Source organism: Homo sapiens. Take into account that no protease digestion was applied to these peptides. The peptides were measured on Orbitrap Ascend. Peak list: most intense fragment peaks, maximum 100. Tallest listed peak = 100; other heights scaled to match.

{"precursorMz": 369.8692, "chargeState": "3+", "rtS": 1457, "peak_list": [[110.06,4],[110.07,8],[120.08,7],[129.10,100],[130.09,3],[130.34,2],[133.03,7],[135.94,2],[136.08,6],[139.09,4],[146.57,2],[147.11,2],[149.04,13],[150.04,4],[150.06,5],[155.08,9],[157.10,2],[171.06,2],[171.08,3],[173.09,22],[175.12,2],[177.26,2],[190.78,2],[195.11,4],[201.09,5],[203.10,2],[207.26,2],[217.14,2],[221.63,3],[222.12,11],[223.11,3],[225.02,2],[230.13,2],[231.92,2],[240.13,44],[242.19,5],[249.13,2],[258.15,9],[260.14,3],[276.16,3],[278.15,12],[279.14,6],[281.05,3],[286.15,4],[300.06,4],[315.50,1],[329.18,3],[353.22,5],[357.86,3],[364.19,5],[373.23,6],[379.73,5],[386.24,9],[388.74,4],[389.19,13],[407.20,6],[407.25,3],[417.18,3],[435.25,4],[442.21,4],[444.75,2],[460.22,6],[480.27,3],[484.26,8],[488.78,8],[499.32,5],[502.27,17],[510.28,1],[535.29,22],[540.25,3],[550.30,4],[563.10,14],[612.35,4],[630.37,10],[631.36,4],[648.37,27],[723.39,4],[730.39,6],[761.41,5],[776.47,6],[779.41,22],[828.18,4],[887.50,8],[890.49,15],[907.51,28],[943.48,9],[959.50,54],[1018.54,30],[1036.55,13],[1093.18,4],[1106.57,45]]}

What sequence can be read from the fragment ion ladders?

For precursor m/z 369.8692 and charge 3+: neutral mass 1106.586 Da.

Reading the y ions from the C-terminus, with water plus a proton (19.018) as the start:
y1 150.06: +131.04 = M
y2 278.15: +128.09 = K
y3 407.20: +129.05 = E
y4 535.29: +128.09 = K
y5 648.37: +113.08 = L/I
y6 779.41: +131.04 = M
y7 907.51: +128.10 = K
y8 1036.55: +129.04 = E
From: last y ion; to: whole peptide (MH+); difference: 71.04 = A

The b ions, taken from the N-terminus, build up from a proton (1.007):
b2 201.09: +200.08 = a gap that fits A + E (order open)
b3 329.18: +128.09 = K
b4 460.22: +131.04 = M

We match the spectrum to AEKMLKEKM, calculated mass 1106.583 Da. Caveat: nothing in these steps tells L from I.

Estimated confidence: 99%
Annotated peaks:
1018.54,y8-H2O
907.51,y7
648.37,y5
173.09,a2
535.29,y4
779.41,y6
502.27,EKML internal
890.49,y7-NH3
389.19,y3-H2O
1036.55,y8
278.15,y2
630.37,y5-H2O
386.24,KEK internal
407.20,y3
460.22,b4
373.23,KML internal
499.32,LKEK internal
150.06,y1
364.19,precursor-NH3^3+
761.41,y6-H2O
201.09,b2
442.21,b4-H2O
329.18,b3
260.14,y2-H2O